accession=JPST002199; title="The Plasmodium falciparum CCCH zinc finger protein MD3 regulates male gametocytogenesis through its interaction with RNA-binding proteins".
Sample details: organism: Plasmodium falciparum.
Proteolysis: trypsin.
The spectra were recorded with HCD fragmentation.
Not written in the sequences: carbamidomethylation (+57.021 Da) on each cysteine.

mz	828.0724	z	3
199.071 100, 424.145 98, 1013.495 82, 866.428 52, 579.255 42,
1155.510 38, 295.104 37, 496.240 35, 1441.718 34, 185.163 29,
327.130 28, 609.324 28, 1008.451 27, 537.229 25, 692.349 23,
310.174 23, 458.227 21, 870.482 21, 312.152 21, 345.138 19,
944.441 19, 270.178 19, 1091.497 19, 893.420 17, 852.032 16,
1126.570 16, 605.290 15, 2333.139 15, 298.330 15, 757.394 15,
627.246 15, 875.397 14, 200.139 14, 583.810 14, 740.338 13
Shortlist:
1. DTQLFKPNGVNIFDSNLGM[Oxidation]NNK (90%)
Modified residues: oxidation on M19 | Elemental formula: C107H168N30O36S | Theoretical neutral mass: 2481.1958 Da | Backbone bonds with an ion: 8 of 21 | Order taken from the database: D1-Q3, K6-I12, S15-N16, G18-K22
Assigned peaks: b2-H2O 199.071, b3-H2O 327.130, b3 345.138, b4 458.227, y5 579.255, b5 605.290, y6 692.349, y8-H2O 875.397, y8 893.420, y9-CH4SO 944.441, y9 1008.451, y10 1155.510